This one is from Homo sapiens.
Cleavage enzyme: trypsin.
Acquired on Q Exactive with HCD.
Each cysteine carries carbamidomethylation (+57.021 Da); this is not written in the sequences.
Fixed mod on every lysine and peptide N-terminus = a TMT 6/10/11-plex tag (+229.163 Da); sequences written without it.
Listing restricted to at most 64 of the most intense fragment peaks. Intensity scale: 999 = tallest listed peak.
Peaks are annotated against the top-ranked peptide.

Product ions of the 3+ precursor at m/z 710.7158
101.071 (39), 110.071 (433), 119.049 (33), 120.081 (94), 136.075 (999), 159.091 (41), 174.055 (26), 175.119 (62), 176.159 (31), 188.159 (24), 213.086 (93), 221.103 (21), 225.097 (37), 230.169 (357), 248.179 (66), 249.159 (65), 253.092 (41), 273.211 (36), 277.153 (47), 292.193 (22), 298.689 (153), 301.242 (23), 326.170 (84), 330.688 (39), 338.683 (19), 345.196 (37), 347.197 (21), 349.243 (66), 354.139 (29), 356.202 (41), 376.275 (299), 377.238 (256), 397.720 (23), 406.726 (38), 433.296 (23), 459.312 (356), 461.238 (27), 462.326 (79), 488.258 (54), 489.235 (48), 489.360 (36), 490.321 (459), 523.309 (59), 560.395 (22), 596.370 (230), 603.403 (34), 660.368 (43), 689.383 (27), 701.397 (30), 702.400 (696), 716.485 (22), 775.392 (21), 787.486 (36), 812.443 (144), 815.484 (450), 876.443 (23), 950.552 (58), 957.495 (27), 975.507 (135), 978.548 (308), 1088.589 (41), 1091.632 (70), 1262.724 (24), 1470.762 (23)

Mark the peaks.
376.275 (y1 +K) | 523.309 (y2 +M[Oxidation]) | 660.368 (y3 +H) | 330.688 (y3++) | 775.392 (y4 +D) | 876.443 (y5 +T) | 377.238 (b1 +F) | 490.321 (b2 +I) | 702.400 (b4 +PD) | 815.484 (b5 +I) | 978.548 (b6 +Y) | 1091.632 (b7 +I) | 1470.762 (b10 +YTD) | 459.312 (y2-CH4SO) | 596.370 (y3-CH4SO) | 298.689 (y3-CH4SO++) | 812.443 (y5-CH4SO) | 975.507 (y6-CH4SO) | 1088.589 (y7-CH4SO) | 349.243 (a1) | 462.326 (a2) | 787.486 (a5) | 950.552 (a6) | 689.383 (p-CH4SO+++) | 213.086 (int. PD) | 225.097 (int. DH-CO) | 249.159 (int. IY-CO) | 253.092 (int. DH) | 277.153 (int. IY) | 326.170 (int. IPD) | 354.139 (int. TDH) | 489.235 (int. PDIY) | 110.071 (Imm-H) | 120.081 (Imm-F) | 136.075 (Imm-Y) | 230.169 (intact tag)

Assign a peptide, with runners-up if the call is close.
FIPDIYIYTDHM[Oxidation]K 0.99